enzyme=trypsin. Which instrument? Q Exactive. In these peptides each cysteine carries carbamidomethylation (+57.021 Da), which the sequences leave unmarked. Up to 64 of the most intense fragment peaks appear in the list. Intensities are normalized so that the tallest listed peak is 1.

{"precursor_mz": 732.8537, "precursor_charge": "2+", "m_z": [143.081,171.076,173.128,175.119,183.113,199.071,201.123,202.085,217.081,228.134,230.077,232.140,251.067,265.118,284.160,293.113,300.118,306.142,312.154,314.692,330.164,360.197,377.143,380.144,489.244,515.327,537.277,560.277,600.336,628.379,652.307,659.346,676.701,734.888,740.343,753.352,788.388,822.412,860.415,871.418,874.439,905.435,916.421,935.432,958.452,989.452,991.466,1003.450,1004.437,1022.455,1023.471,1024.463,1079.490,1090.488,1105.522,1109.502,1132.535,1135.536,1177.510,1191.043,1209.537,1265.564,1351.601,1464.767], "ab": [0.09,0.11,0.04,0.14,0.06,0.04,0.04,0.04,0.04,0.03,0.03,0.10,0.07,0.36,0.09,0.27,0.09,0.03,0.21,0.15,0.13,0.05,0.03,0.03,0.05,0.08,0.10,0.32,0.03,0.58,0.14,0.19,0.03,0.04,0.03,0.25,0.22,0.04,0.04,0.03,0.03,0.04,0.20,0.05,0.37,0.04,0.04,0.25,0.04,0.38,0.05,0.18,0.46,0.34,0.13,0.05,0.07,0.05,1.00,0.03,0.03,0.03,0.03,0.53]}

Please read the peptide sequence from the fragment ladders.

Precursor m/z 732.8537, charge 2+, neutral mass 1463.693 Da.

y series, C-terminal end first, starting from the mass of water plus a proton (19.018):
y1 175.119: +156.101 = R
y2 232.140: +57.021 = G
y3 360.197: +128.057 = Q
y4 489.244: +129.047 = E
y5 560.277: +71.033 = A
y6 659.346: +99.069 = V
y7 788.388: +129.042 = E
y8 935.432: +147.044 = M(+15.99)
y9 1022.455: +87.023 = S
y10 1135.536: +113.081 = L/I
y12 1351.601: +216.065 = a gap that could be D + T, or E + S
Step from the last y ion to MH+: 113.10 = L/I

Take a proton (1.007) as the start and read the b series from the N-terminus:
b2 201.123: +200.116 = a gap that could be L/I + S, or T + V
b3 330.164: +129.041 = E
b ion 905.435: +575.271 = a gap, not read here

b 201.123 plus y 1351.601 differs from the neutral mass plus two protons by 87.02 = S

The matching sequence is ISEISM(+15.99)EVAEQGR, which has a calculated mass of 1463.693 Da. Caveat: nothing in these steps tells L from I.

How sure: 0.99
Fragment ions:
173.128,a2
175.119,y1
183.113,b2-18
201.123,b2
232.140,y2
312.154,b3-18
330.164,b3
360.197,y3
489.244,y4
560.277,y5
659.346,y6
788.388,y7
905.435,b8
935.432,y8
958.452,b9-18
1004.437,y9-18
1022.455,y9
1135.536,y10
1351.601,y12